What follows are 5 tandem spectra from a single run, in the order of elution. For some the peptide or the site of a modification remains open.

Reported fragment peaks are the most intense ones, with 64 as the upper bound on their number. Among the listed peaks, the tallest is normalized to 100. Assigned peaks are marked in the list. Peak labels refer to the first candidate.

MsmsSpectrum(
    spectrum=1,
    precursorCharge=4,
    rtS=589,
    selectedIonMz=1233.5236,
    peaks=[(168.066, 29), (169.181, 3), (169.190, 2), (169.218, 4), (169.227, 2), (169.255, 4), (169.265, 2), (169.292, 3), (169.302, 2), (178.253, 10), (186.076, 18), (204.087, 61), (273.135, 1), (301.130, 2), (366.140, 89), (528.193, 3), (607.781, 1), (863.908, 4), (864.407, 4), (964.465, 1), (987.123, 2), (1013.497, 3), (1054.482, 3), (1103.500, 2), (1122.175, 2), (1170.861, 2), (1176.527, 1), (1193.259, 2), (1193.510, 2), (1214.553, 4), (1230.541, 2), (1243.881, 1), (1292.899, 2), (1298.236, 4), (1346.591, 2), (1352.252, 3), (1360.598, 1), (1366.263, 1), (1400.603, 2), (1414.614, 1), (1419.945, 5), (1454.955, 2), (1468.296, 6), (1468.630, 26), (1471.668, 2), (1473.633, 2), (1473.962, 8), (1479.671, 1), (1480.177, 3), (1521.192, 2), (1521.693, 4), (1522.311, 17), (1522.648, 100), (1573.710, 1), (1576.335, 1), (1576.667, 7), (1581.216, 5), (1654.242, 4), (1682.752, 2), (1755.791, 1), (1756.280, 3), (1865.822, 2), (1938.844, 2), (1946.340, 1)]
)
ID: no confident match

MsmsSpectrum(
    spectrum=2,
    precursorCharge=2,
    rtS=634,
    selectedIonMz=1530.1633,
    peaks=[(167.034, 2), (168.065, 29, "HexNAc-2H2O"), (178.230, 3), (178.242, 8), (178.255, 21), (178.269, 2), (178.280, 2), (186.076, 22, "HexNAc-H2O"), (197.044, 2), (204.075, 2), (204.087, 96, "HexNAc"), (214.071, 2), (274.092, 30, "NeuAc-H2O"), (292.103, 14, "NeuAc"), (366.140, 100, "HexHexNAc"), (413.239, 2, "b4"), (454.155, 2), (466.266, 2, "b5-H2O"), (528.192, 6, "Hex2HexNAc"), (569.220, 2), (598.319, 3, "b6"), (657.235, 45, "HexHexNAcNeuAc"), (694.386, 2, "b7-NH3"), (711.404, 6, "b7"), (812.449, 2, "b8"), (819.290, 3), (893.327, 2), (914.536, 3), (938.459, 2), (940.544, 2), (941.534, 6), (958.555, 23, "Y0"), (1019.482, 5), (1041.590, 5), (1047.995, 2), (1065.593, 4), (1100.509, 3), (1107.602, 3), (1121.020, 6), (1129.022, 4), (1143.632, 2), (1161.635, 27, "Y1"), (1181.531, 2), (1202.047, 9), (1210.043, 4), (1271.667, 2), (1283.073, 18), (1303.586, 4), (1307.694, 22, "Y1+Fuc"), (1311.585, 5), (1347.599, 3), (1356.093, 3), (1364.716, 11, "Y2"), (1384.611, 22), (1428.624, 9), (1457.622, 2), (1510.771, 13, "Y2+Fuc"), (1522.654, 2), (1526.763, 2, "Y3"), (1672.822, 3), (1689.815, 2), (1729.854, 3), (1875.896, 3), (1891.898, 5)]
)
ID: TPLTAN(HexNAc5Hex4Fuc1NeuAc1)ITK
Confidence: 0.90
Competing matches: none in contention
Elemental formula: C123H207N17O71
Backbone bonds with an ion: 4 of 8

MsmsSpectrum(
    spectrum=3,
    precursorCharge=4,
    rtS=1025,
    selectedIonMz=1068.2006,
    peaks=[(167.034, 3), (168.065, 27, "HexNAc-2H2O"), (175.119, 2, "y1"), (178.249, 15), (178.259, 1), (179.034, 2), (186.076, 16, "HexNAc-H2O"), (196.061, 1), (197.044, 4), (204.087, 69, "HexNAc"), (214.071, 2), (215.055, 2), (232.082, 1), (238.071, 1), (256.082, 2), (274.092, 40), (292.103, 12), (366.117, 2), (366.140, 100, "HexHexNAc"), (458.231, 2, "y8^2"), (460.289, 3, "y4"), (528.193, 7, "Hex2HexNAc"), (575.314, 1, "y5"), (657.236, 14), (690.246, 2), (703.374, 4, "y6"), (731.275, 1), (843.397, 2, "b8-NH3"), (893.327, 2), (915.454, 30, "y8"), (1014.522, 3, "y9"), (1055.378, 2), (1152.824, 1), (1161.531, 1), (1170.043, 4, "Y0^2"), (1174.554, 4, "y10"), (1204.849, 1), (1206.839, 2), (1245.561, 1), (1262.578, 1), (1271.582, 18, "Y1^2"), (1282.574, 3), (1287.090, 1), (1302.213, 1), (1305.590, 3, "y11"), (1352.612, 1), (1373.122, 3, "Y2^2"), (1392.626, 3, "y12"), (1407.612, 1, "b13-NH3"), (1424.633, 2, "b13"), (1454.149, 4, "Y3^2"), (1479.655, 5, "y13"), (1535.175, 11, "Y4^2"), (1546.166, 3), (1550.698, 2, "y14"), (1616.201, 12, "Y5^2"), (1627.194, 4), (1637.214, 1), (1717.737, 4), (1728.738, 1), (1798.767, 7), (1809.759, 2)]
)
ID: GLTFQQNASSMC(cam)VPDQDTAIR carrying about 1931 Da of N-glycan of unsettled composition
Confidence: 0.90
Competing matches: none in contention

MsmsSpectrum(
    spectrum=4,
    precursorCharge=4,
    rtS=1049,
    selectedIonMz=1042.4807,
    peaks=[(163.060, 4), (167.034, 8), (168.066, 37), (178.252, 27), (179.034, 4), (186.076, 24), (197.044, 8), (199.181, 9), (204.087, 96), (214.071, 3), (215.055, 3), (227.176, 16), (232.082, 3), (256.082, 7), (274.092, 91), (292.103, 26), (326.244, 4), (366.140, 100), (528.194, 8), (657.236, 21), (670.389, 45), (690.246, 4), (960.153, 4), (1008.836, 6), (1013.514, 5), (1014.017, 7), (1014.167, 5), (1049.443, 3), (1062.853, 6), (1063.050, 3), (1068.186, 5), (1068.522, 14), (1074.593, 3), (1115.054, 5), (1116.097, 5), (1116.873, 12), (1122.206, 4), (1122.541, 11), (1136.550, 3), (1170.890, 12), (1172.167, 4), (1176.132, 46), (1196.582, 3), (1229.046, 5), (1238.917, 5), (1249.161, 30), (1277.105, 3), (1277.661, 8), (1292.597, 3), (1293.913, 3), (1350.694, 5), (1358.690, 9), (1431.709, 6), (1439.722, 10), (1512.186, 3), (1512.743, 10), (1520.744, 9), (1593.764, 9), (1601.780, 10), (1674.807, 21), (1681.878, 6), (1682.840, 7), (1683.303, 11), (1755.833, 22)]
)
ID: not identified

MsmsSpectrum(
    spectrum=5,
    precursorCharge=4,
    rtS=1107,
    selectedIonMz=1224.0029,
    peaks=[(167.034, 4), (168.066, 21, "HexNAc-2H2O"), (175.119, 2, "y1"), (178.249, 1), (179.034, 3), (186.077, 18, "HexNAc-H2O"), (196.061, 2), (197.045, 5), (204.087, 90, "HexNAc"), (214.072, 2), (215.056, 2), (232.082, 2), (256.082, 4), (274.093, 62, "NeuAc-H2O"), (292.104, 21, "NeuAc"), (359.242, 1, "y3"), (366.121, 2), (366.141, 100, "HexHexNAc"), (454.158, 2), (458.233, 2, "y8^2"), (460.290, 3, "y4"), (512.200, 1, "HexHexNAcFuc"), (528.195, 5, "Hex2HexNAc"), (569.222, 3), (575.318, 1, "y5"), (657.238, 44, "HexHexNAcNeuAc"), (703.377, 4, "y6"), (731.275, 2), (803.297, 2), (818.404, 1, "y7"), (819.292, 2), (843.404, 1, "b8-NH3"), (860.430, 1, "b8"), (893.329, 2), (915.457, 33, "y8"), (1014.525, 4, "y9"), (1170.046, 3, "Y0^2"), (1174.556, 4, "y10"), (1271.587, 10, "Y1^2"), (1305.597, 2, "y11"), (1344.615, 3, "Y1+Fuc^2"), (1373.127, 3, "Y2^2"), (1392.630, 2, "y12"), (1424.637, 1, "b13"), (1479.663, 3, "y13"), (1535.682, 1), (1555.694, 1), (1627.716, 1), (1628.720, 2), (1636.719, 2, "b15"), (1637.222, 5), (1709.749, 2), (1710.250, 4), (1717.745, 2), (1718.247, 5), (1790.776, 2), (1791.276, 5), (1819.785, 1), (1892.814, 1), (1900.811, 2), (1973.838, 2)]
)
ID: GLTFQQN(HexNAc5Hex5Fuc1NeuAc2)ASSMC(cam)VPDQDTAIR
Confidence: 0.90
Competing matches: none in contention
Elemental formula: C194H314N36O105S2
Backbone bonds with an ion: 12 of 20

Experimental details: The sample was sourced from Homo sapiens. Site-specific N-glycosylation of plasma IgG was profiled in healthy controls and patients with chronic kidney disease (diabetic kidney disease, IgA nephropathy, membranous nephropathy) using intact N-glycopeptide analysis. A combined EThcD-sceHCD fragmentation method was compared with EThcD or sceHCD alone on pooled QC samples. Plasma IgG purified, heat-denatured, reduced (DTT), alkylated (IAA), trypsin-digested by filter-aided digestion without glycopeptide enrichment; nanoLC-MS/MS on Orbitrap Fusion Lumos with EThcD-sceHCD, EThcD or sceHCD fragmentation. Sample conditions: material: blood plasma IgG; clinical group: healthy control. The digesting enzyme was trypsin. The fragmentation method was HCD, and the measurements were made on Orbitrap Fusion Lumos.